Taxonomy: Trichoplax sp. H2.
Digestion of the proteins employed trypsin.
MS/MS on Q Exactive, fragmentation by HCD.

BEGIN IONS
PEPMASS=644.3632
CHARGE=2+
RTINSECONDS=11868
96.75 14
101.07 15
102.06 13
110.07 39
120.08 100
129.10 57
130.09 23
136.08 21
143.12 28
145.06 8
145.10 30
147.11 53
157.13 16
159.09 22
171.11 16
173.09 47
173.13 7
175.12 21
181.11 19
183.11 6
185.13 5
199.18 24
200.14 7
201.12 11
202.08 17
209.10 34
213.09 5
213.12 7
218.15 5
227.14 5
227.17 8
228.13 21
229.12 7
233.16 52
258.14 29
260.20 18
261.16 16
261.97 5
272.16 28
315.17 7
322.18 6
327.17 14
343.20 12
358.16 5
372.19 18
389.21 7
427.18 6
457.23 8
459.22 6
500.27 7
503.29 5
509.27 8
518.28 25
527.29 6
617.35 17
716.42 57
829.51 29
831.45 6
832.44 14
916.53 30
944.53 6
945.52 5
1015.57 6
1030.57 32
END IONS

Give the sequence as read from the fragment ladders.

The precursor at m/z 644.3632, charge 2+, has a neutral mass of 1286.712 Da.

Start at 19.018 (water plus a proton) and follow the y series from the C-terminus:
y1 147.11: +128.09 = K
y2 260.20: +113.09 = L/I
y4 518.28: +258.08 = maybe E + E
y5 617.35: +99.07 = V
y6 716.42: +99.07 = V
y7 829.51: +113.09 = L/I
y8 916.53: +87.02 = S
y9 1030.57: +114.04 = N
Mass difference, last y ion to MH+: 257.15 = a gap, perhaps E + K, or R + T

b ions, from the N-terminus, starting at a proton (1.007):
b2 145.06: +144.05 = a gap, perhaps G + S
b3 258.14: +113.08 = L/I
b4 372.19: +114.05 = N
b5 459.22: +87.03 = S

From these steps alone: (144.05 Da)LNSLVV(258.08 Da)LK. Read L as L or I.

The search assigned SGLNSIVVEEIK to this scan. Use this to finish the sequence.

Gap 144.05 -> SG (144.053)
Gap 258.08 -> EE (258.085)
Whole peptide: calculated 1286.708 Da, measured 1286.712.

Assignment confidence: very strong, 99%
Peak assignments:
716.42 y6
129.10 y1-18
147.11 y1
1030.57 y9
916.53 y8
829.51 y7
258.14 b3
518.28 y4
130.09 y1-17
372.19 b4
260.20 y2
617.35 y5
102.06 Imm-E
145.06 b2
457.23 internal VVEE
315.17 internal LNS
500.27 y4-18
459.22 b5
358.16 internal VEE